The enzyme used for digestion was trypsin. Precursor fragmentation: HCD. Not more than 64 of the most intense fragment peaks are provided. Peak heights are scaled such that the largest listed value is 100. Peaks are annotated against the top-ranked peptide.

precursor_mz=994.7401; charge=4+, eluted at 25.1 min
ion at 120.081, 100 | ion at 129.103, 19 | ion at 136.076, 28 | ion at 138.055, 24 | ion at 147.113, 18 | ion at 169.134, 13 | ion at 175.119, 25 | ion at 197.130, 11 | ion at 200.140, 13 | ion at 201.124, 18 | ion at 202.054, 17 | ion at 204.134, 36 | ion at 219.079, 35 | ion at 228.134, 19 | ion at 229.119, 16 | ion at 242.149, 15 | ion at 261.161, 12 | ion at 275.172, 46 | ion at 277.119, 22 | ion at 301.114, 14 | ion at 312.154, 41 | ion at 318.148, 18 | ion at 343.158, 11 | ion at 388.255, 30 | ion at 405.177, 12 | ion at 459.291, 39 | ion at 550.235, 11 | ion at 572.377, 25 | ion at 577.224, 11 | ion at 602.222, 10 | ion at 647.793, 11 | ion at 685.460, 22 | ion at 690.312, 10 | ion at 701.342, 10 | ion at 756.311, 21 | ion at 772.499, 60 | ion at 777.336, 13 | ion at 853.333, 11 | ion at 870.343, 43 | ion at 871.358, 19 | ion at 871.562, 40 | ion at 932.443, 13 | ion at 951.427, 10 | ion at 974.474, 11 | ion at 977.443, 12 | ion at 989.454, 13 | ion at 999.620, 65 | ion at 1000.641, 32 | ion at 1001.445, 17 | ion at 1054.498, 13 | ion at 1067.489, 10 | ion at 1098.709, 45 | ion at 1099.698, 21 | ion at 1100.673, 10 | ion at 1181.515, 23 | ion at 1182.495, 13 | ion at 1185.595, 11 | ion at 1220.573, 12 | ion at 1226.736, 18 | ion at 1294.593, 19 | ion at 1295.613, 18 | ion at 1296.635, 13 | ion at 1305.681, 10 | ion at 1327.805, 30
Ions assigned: 147.113 (y1), 204.134 (y2), 275.172 (y3), 388.255 (y4), 459.291 (y5), 572.377 (y6), 685.460 (y7), 772.499 (y8), 871.562 (y9), 999.620 (y10), 1098.709 (y11), 1226.736 (y12), 1327.805 (y13), 219.079 (b2), 318.148 (b3), 405.177 (b4), 756.311 (b7), 870.343 (b8), 1181.515 (b11), 1294.593 (b12), 129.103 (y1-H2O), 550.235 (b5-H2O), 853.333 (b8-NH3), 169.134 (int. PV-CO), 197.130 (int. PV), 200.140 (int. QV-CO), 201.124 (int. SL), 228.134 (int. QV), 229.119 (int. DL), 242.149 (int. LAG), 261.161 (int. LF), 277.119 (int. FE), 301.114 (int. AND), 312.154 (int. PVD), 120.081 (F immonium), 136.076 (Y immonium)
Rank 1: AM(ox)VSYGMNPVDLFEANDLFESGNMTQVQVSLLALAGK
Probability correct: 99%
Molecular formula: C174H275N43O57S3
Monoisotopic mass: 3974.9104 Da
Bond coverage: 20 of 36
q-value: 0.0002